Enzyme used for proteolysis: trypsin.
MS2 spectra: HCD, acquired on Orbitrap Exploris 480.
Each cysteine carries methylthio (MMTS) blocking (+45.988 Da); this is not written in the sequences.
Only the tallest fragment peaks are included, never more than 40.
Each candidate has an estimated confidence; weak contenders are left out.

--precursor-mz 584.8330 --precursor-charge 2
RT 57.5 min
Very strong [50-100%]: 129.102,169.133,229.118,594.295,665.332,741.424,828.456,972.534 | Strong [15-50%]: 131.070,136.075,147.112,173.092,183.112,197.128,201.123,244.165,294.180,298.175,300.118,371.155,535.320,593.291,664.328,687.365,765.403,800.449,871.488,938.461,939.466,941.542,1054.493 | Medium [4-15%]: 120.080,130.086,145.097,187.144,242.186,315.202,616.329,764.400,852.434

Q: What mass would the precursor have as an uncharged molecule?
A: A neutral mass of 1167.651 Da follows from (m/z − 1.00728) × 2.

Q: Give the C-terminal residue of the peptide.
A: K (lysine).

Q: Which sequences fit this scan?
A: PVTALASVDAPK, probability 0.99

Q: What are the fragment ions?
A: 129.102 y1-H2O+, 130.086 y1-NH3+, 147.112 y1+, 169.133 a2+, 197.128 b2+, 244.165 y2+, 298.175 b3+, 315.202 y3+, 535.320 b6-H2O+, 616.329 y6+, 687.365 y7+, 800.449 y8+, 871.488 y9+, 972.534 y10+